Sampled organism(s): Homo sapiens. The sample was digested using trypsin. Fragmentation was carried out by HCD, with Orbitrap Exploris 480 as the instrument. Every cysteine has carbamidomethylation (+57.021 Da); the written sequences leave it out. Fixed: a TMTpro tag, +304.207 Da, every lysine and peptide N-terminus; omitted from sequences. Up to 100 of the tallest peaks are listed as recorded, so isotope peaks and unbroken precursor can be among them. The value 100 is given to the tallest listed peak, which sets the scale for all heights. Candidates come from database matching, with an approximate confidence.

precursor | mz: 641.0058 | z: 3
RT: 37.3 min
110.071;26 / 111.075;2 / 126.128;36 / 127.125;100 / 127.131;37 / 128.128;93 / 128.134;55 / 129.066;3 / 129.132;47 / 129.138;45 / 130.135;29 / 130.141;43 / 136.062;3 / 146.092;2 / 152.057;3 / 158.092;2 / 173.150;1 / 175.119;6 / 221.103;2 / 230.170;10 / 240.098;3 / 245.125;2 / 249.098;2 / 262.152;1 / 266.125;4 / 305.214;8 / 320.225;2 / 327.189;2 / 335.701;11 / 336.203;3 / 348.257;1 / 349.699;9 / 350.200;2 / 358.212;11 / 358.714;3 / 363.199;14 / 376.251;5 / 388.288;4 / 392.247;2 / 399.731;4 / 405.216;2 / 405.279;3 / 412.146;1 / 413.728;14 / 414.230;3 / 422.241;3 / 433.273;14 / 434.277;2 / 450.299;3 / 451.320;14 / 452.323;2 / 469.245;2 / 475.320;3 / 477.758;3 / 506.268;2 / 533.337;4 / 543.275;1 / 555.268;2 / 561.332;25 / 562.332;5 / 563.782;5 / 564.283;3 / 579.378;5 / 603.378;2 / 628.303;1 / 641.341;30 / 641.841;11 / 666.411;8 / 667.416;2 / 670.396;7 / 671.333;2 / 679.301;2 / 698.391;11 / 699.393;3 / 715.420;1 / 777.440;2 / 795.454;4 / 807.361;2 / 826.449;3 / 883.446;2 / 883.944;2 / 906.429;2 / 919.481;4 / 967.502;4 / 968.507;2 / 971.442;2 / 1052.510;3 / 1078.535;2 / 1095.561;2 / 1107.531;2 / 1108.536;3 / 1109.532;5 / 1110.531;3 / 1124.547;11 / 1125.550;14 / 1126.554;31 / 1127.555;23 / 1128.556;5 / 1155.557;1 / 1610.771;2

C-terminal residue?
Lysine [K].

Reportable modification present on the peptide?
None to report.

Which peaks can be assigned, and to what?
451.320 y1
579.378 y2
666.411 y3
795.454 y4
967.502 y6
1095.561 y7
433.273 b1
561.332 b2
698.391 b3
349.699 b3 2+
826.449 b4
413.728 b4 2+
477.758 b5 2+
506.268 b6 2+
1126.554 b7
563.782 b7 2+
628.303 b8 2+
777.440 y4-H2O
1078.535 y7-NH3
405.216 b4-NH3 2+
469.245 b5-NH3 2+
1108.536 b7-H2O
1109.532 b7-NH3
555.268 b7-NH3 2+
405.279 a1
533.337 a2
670.396 a3
266.125 internal QH
110.071 imm. H
305.214 whole tag
126.128 reporter
127.125 reporter
127.131 reporter
128.128 reporter
128.134 reporter
129.132 reporter
129.138 reporter
130.135 reporter
130.141 reporter
111.075 imm. H 13C
350.200 b3 2+ 13C
414.230 b4 2+ 13C
434.277 b1 13C
452.323 y1 13C
562.332 b2 13C
564.283 b7 2+ 13C
667.416 y3 13C
699.393 b3 13C
968.507 y6 13C
1110.531 b7-NH3 13C
1127.555 b7 13C
1128.556 b7 13C2

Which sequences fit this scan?
QQHQQGDESQK, probability 99%

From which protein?
Semaphorin-3C (SEMA3C, Q99985), residues 714 to 724.

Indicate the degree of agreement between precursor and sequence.
Theoretical m/z = 641.0055, thus error = +0.5 ppm.

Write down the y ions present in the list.
y1, y2, y3, y4, y6 and y7.

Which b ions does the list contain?
b1, b2, b3, b4, b5, b6, b7 and b8.